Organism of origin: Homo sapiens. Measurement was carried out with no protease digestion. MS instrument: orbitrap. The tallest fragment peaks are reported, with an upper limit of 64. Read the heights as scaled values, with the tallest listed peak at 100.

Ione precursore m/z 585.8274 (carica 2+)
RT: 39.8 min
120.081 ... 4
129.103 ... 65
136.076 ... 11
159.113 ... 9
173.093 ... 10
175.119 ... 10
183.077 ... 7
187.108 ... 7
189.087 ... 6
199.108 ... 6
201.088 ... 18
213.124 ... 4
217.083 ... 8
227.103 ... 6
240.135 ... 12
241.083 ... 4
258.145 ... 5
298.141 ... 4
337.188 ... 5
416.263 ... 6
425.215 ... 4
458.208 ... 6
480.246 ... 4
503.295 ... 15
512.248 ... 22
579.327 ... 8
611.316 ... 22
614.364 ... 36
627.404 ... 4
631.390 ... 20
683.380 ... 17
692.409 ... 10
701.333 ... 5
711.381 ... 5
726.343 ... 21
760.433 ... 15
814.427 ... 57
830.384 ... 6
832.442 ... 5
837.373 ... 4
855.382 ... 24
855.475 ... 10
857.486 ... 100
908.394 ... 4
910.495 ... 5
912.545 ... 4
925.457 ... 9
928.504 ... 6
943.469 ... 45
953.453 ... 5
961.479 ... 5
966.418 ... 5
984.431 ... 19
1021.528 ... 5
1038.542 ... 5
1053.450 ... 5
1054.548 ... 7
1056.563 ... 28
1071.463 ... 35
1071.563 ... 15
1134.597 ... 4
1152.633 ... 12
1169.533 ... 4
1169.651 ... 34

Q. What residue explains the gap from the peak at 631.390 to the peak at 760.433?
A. The separation is 129.043, consistent with glutamate (E) at residue mass 129.043.

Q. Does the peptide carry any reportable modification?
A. No modifications to list.

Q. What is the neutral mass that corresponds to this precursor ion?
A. Mass (neutral) 1169.640 Da, computed as (m/z − 1.00728) × 2.

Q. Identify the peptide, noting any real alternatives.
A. EALPEKSLAGR, 0.99

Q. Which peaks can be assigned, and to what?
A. 173.093 is a2, 175.119 is y1, 183.077 is b2-H2O, 201.088 is b2, 416.263 is y4, 503.295 is y5, 614.364 is y6-NH3, 631.390 is y6, 760.433 is y7, 857.486 is y8

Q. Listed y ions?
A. y1, y4, y5, y6, y7 and y8.

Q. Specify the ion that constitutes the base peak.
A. m/z: 857.486 | Ion: y8 | Description: the last 8 residues (PEKSLAGR), charge 1+